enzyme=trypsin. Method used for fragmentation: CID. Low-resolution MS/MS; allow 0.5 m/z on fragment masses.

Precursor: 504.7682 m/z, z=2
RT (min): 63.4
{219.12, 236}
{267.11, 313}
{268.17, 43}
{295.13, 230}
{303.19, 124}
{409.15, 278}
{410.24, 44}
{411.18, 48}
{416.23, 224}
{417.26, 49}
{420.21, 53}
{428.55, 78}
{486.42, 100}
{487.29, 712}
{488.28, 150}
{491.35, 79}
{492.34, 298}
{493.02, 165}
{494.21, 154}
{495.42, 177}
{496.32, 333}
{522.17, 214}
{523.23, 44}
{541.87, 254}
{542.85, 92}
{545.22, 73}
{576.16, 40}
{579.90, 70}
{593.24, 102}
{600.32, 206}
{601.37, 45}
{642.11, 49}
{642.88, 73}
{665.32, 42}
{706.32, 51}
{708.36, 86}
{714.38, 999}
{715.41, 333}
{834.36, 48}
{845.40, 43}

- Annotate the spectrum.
  303.19 y2
416.23 y3
487.29 y4
600.32 y5
714.38 y6
845.40 y7
295.13 b2
409.15 b3
522.17 b4
593.24 b5
706.32 b6
834.36 b7
576.16 b5-NH3
267.11 a2
410.24 b3 13C
417.26 y3 13C
488.28 y4 13C
523.23 b4 13C
601.37 y5 13C
715.41 y6 13C

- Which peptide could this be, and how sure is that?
  YMNIALQR [99%]

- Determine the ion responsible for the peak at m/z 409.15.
  m/z 409.15 is labelled b3, which refers to the first 3 residues (YMN), charge 1+.